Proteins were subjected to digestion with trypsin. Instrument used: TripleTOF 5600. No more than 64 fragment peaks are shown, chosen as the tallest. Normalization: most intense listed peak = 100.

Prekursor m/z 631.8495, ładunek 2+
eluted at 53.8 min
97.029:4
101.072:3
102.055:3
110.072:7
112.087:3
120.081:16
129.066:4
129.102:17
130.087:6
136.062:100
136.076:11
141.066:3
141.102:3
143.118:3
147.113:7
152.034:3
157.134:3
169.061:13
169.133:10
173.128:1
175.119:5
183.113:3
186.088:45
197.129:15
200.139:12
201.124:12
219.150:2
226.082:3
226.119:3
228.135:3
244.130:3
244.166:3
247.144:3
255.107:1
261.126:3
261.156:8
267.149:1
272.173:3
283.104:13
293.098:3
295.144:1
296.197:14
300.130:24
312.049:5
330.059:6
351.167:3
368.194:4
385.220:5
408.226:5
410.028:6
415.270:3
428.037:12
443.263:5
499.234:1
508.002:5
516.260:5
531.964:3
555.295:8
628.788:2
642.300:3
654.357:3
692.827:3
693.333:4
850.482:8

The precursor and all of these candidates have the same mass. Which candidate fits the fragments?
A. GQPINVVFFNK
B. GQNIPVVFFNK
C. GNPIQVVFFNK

B, i.e. GQNIPVVFFNK. Ion types: b and y; matched: 6 for A, 8 for B and 5 for C.

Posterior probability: 99%
Interpreted peaks: 147.113 y1; 261.156 y2; 408.226 y3; 555.295 y4; 654.357 y5; 850.482 y7; 186.088 b2; 300.130 b3; 129.102 y1-H2O; 130.087 y1-NH3; 244.130 y2-NH3; 169.061 b2-NH3; 283.104 b3-NH3; 296.197 int PVV; 443.263 int PVVF; 101.072 immonium Q; 120.081 immonium F